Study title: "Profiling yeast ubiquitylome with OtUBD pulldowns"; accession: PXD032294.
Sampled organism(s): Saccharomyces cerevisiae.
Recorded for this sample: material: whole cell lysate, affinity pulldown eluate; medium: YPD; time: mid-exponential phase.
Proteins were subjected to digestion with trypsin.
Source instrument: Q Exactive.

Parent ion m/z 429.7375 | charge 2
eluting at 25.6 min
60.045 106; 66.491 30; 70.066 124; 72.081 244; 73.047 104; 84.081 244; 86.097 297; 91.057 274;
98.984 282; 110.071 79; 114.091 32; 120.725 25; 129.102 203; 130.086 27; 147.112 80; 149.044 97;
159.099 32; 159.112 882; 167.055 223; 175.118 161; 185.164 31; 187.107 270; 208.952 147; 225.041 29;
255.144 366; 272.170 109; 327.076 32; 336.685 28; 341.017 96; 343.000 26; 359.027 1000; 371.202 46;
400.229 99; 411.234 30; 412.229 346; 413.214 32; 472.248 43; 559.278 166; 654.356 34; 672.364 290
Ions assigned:
m/z 147.11: y1 +K
m/z 371.20: y3 +HS
m/z 472.25: y4 +T
m/z 559.28: y5 +S
m/z 672.36: y6 +L
m/z 336.69: y6^2+
m/z 187.11: b2 +SV
m/z 129.10: y1-H2O
m/z 130.09: y1-NH3
m/z 654.36: y6-H2O
m/z 60.05: a1
m/z 159.11: a2
m/z 72.08: imm V
m/z 84.08: imm K-NH3
m/z 86.10: imm L/I
m/z 110.07: imm H
Peptide candidates:
  SVLSTHSK [0.99]
PTMs: none; Formula: C36H63N11O13; Calculated mass: 857.4607 Da; Share of listed intensity explained: 45%; Bond coverage: 5 of 7; Measured neutral mass: 857.460 Da